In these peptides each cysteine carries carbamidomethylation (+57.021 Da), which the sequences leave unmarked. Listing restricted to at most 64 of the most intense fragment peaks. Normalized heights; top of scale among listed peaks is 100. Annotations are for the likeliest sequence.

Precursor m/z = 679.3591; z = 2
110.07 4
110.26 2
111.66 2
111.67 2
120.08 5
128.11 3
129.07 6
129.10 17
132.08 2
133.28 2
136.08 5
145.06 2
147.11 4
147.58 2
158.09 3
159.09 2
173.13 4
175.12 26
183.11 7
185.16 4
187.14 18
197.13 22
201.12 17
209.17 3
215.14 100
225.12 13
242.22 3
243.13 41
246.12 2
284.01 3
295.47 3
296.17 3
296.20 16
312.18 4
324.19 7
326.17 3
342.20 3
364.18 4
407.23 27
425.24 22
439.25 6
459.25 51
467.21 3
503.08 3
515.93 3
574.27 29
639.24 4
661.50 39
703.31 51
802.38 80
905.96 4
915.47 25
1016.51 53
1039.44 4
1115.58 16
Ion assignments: 175.12: y1 +R | 312.18: y2 +H | 459.25: y3 +F | 574.27: y4 +D | 703.31: y5 +E | 802.38: y6 +V | 915.47: y7 +L | 1016.51: y8 +T | 1115.58: y9 +V | 243.13: b2 +EI | 342.20: b3 +V | 158.09: y1-NH3 | 225.12: b2-H2O | 324.19: b3-H2O | 425.24: b4-H2O | 215.14: a2 | 173.13: internal VT-CO | 183.11: internal VT-H2O | 201.12: internal VT | 110.07: imm(H) | 120.08: imm(F)
Best candidate: EIVTLVEDFHR [firm]
PTMs: none; Theoretical neutral mass: 1356.7038 Da; Precursor mass error: -0.1 ppm; Share of listed intensity explained: 71%; Bond coverage: 9 of 10; Source protein: Zinc finger protein 174 (ZNF174, Q15697); Location: 116-126; Species: Homo sapiens; Precursor neutral mass: 1356.704 Da; Order not shown by the fragments: E1-I2

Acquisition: Source species: Homo sapiens. The peptides come from proteins digested with trypsin. Ion dissociation was performed by HCD.